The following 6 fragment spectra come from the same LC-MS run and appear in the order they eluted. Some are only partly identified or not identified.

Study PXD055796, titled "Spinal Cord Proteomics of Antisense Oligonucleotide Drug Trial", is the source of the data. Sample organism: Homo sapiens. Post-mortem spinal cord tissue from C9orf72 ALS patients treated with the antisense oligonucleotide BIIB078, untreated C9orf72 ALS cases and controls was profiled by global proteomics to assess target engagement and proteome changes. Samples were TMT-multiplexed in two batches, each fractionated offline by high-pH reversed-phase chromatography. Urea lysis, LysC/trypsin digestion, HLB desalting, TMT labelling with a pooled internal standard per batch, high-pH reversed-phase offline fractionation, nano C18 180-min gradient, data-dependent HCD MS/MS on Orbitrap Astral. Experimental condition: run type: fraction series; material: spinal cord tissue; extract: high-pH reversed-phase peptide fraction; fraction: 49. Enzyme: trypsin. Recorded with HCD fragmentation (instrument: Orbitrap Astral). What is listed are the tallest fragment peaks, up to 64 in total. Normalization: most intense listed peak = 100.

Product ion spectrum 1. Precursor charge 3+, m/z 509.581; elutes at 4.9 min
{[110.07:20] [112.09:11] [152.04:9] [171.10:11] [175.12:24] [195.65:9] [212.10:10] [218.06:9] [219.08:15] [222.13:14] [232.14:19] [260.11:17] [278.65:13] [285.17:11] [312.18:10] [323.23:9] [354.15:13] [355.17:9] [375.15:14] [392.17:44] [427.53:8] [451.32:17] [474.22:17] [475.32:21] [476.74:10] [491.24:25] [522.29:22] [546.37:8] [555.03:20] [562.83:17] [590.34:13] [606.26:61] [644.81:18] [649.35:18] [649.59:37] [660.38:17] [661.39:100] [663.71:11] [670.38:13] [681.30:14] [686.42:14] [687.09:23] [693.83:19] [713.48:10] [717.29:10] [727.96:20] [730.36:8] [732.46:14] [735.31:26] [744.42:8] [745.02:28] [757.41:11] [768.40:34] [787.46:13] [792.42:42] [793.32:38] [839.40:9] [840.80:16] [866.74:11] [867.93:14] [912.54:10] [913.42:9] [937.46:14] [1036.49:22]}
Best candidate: [TMTpro]-LGADMEDVC[Carbamidomethyl]GR - very high
Theoretical neutral mass: 1525.7190 Da
Explained intensity: 38%
Source protein: Apolipoprotein E (APOE, P02649)
Organism: Homo sapiens
Order taken from the database: L1-G2
Fragment assignments:
112.09 → Imm-R-NH3
175.12 → y1
232.14 → y2
375.15 → y3-NH3
392.17 → y3
474.22 → y4-NH3
475.32 → b2
491.24 → y4
546.37 → b3
606.26 → y5
661.39 → b4
717.29 → y6-H2O
735.31 → y6
792.42 → b5
1036.49 → b7

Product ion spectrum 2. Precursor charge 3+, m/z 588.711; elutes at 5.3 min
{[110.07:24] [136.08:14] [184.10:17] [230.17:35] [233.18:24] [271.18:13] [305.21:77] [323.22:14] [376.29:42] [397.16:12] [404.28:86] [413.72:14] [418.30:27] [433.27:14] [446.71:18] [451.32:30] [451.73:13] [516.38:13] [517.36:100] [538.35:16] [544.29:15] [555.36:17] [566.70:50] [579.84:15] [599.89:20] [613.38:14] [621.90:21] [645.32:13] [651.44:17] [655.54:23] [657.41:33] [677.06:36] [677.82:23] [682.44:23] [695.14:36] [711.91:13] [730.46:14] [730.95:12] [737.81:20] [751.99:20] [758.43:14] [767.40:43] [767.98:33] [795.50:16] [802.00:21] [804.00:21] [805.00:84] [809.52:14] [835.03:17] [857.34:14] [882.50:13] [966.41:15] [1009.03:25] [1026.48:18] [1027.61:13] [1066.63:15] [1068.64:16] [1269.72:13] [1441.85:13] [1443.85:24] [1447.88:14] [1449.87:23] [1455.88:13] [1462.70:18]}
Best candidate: [TMTpro]-K[TMTpro]FASALSK[TMTpro] - high
Theoretical neutral mass: 1763.1127 Da
Explained intensity: 12%
Source protein: 6-phosphofructo-2-kinase/fructose-2,6-bisphosphatase 3 (PFKFB3, Q16875)
Organism: Homo sapiens
Order taken from the database: F2-A5
Fragment assignments:
305.21 → tag ion
451.32 → y1
538.35 → y2
651.44 → y3
657.41 → b7 2+
1027.61 → y7

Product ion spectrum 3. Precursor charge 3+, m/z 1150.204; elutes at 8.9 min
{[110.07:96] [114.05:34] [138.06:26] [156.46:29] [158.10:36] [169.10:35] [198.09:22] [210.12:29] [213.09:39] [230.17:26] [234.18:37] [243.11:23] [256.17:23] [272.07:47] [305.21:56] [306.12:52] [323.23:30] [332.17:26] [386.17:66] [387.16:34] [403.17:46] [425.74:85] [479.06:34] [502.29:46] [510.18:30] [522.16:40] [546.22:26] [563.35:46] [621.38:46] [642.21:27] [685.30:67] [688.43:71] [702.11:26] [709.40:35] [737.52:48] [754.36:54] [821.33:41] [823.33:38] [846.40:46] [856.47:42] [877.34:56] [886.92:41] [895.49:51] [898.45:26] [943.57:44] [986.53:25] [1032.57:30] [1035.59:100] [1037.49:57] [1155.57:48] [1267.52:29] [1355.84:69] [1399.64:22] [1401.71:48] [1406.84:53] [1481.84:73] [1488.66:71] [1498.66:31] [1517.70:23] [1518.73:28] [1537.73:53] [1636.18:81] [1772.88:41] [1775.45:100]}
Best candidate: [TMTpro]-TTPQYMENM[Oxidation]EQVFEQC[Carbamidomethyl]QQFEEK[TMTpro] - low
Fragment assignments:
305.21 → tag ion
709.40 → y3
856.47 → y4
895.49 → b5
1155.57 → b7
1399.64 → b9-NH3

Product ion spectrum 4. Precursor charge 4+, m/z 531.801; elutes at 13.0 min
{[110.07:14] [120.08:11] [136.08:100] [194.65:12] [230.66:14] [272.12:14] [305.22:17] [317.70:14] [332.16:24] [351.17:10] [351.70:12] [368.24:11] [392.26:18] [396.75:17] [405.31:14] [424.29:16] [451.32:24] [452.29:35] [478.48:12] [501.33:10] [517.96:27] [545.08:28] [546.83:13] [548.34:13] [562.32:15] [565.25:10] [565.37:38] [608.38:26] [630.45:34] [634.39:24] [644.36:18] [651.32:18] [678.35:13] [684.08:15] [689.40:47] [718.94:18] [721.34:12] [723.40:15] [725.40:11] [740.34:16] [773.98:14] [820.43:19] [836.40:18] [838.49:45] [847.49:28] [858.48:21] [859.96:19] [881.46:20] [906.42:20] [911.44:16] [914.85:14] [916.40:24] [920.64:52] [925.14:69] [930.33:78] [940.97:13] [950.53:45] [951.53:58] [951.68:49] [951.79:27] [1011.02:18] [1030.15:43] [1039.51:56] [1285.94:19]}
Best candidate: [TMTpro]-FIC[Carbamidomethyl]IYPAYLNNK[TMTpro] - very high
Theoretical neutral mass: 2123.1735 Da
Explained intensity: 23%
Source protein: Signal recognition particle 19 kDa protein (SRP19, P09132)
Organism: Homo sapiens
Order taken from the database: P6-Y8, L9-N11
Fragment assignments:
120.08 → Imm-F
136.08 → Imm-Y
305.22 → tag ion
332.16 → int. YPA
396.75 → y4 2+
424.29 → a1
451.32 → y1
452.29 → b1
548.34 → y2-NH3
562.32 → y7 2+
565.37 → b2
725.40 → b3
838.49 → b4

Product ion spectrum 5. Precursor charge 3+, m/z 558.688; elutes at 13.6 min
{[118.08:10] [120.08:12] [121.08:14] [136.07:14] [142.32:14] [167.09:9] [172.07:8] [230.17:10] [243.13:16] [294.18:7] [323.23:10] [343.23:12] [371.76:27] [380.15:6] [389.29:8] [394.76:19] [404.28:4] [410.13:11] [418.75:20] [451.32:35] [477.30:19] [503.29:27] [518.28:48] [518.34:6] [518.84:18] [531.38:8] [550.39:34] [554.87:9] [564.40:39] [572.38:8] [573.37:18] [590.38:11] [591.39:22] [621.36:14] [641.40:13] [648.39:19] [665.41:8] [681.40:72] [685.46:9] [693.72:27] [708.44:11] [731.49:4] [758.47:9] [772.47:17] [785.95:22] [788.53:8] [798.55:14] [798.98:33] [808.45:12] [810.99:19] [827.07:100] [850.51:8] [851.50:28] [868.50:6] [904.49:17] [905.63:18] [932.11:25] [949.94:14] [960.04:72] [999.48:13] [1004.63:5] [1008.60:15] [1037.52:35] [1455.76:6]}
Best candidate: [TMTpro]-VPAILYYVK[TMTpro] - high
Theoretical neutral mass: 1673.0413 Da
Explained intensity: 10%
Source protein: PAN2-PAN3 deadenylation complex catalytic subunit PAN2 (PAN2, Q504Q3)
Organism: Homo sapiens
Order taken from the database: P2-A3
Fragment assignments:
136.07 → Imm-Y
404.28 → b1
451.32 → y1
550.39 → y2
572.38 → b3
685.46 → b4
798.55 → b5

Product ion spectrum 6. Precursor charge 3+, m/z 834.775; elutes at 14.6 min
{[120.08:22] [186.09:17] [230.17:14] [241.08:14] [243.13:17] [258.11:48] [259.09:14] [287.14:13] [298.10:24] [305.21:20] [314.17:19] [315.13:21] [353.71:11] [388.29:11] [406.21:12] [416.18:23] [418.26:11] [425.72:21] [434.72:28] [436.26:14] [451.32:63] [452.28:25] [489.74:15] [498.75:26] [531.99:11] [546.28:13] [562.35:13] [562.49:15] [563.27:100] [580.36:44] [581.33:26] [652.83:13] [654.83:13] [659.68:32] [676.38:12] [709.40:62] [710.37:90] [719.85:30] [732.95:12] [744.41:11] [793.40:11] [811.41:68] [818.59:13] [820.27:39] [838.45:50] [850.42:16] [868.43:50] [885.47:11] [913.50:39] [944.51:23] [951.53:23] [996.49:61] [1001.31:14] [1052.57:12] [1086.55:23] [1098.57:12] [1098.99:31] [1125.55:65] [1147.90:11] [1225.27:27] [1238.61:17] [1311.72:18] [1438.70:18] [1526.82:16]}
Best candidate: [TMTpro]-FEETGQELAELLEEEK[TMTpro] - very high
Theoretical neutral mass: 2501.3034 Da
Explained intensity: 56%
Source protein: ADP-ribosylation factor-like protein 3 (ARL3, P36405)
Organism: Homo sapiens
Order taken from the database: A9-E10
Fragment assignments:
120.08 → Imm-F
186.09 → int. GQ
241.08 → int. EE-H2O
243.13 → int. EL
258.11 → int. QE
259.09 → int. EE
287.14 → int. TGQ
305.21 → tag ion
314.17 → int. ELA
315.13 → int. GQE
416.18 → int. ETGQ
451.32 → y1
452.28 → b1
562.35 → y2-H2O
580.36 → y2
581.33 → b2
709.40 → y3
710.37 → b3
793.40 → b4-H2O
811.41 → b4
838.45 → y4
850.42 → b5-H2O
868.43 → b5
951.53 → y5
996.49 → b6
1125.55 → b7
1238.61 → b8
1438.70 → b10